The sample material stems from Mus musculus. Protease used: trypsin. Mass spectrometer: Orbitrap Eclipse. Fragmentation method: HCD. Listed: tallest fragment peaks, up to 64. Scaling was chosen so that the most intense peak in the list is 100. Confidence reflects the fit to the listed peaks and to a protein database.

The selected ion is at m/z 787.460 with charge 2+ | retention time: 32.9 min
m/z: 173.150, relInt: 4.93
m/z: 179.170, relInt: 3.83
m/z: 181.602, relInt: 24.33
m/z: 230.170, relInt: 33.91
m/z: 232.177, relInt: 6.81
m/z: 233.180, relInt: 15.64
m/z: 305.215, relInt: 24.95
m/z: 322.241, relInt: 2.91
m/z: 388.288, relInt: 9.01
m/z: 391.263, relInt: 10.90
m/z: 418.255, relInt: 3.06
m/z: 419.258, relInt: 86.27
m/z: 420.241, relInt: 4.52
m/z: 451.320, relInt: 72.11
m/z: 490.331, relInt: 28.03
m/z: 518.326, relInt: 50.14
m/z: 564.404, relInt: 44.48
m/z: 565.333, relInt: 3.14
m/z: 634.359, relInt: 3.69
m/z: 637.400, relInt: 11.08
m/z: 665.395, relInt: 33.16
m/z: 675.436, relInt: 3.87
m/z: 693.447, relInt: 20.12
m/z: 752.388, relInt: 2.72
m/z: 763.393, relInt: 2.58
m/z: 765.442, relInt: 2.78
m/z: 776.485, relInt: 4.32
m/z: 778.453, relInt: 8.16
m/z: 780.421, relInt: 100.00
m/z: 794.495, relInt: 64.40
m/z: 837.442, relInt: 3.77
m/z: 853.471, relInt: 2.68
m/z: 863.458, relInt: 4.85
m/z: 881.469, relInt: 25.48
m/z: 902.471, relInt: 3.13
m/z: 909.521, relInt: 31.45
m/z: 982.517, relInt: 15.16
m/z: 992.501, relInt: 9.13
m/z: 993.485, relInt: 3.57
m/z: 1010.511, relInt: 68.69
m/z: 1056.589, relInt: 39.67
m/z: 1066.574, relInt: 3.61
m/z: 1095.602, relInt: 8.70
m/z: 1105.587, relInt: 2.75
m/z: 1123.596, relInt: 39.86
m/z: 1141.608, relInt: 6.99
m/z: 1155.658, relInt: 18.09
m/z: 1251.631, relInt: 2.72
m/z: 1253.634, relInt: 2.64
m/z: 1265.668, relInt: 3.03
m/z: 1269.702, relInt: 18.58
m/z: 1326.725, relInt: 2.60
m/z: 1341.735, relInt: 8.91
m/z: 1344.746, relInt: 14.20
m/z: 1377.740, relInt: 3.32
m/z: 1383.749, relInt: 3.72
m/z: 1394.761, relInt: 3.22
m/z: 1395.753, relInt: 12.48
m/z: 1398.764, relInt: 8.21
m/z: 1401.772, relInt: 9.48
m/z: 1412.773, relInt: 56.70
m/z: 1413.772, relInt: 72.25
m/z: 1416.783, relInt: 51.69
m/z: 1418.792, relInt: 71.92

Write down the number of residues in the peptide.
Residue count: 8.

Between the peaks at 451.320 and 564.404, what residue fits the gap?
They sit 113.084 apart, and that matches leucine or isoleucine (L/I) (residue mass 113.084).

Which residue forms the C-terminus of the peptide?
Lysine (K)

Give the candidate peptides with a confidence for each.
1) [TMTpro]-NVFDTELK[TMTpro]	confident, 99%

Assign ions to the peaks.
305.215: cleaved tag; 391.263: a1+; 419.258: b1+; 451.320: y1+; 490.331: a2+; 518.326: b2+; 564.404: y2+; 637.400: a3+; 665.395: b3+; 675.436: y3-H2O+; 693.447: y3+; 763.393: b4-NH3+; 776.485: y4-H2O+; 778.453: p-H2O++; 780.421: b4+; 794.495: y4+; 853.471: a5+; 863.458: b5-H2O+; 881.469: b5+; 909.521: y5+; 982.517: a6+; 992.501: b6-H2O+; 993.485: b6-NH3+; 1010.511: b6+; 1056.589: y6+; 1095.602: a7+; 1105.587: b7-H2O+; 1123.596: b7+; 1155.658: y7+

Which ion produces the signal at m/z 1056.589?
The signal at m/z 1056.589 is annotated y6+: the last 6 residues (FDTELK), charge 1+.

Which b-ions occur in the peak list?
b1, b2, b3, b4, b5, b6 and b7.